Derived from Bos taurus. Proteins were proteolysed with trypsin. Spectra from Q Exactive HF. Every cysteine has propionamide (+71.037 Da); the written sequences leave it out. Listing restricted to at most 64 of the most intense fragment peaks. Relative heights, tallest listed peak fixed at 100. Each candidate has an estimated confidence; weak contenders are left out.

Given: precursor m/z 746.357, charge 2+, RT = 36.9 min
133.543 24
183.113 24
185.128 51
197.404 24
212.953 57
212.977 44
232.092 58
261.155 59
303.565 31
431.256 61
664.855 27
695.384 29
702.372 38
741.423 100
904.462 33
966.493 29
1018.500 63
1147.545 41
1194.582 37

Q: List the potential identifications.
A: SGSLENM[Dioxidation]PNVGINK
Estimated confidence: 90%

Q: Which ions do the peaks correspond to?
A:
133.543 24 ?
183.113 24 ?
185.128 51 ?
197.404 24 ?
212.953 57 ?
212.977 44 ?
232.092 58 b3
261.155 59 y2
303.565 31 ?
431.256 61 y4
664.855 27 ?
695.384 29 ?
702.372 38 ?
741.423 100 y7
904.462 33 y8
966.493 29 ?
1018.500 63 y9
1147.545 41 y10
1194.582 37 ?